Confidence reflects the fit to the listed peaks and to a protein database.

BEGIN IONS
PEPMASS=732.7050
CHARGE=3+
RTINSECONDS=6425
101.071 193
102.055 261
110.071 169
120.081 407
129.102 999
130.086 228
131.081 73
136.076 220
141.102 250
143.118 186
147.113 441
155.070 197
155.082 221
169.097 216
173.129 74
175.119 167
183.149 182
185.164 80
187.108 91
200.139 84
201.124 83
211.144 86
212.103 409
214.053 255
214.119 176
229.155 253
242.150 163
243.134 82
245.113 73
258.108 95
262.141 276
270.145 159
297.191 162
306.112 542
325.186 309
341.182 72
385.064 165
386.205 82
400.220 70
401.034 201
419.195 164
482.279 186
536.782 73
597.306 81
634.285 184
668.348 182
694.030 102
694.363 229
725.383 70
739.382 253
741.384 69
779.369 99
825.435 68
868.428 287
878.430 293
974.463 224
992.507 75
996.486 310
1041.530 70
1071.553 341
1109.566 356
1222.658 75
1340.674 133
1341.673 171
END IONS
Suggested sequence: [+57.0215]-TM[+15.9949]IQSPSGVILQEAADVHAR
Match confidence: 0.90
Other possibilities: none in contention
PTMs: carbamidomethylation on the N-terminus and oxidation on M2; Theoretical neutral mass: 2195.1005 Da; Error: -3.3 ppm; Order not fixed by the main ion series: T1-M2, P6-V9, V17-A19
Ion assignments: 175.119 (y1), 482.279 (y4), 597.306 (y5), 668.348 (y6), 739.382 (y7), 868.428 (y8), 996.486 (y9), 1109.566 (y10), 1222.658 (y11), 825.435 (y16²⁺), 306.112 (b2), 419.195 (b3), 634.285 (b5), 974.463 (b9), 131.081 (a1), 258.108 (AAD internal), 341.182 (PSGV internal), 101.071 (imm(Q)), 102.055 (imm(E)), 110.071 (imm(H))

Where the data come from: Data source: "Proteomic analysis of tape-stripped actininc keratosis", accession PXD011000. Sampled organism(s): Homo sapiens. Recorded for this sample: material: skin stratum corneum (tape strip); clinical group: normal skin. Enzyme: trypsin. Data were collected with HCD fragmentation on Q Exactive.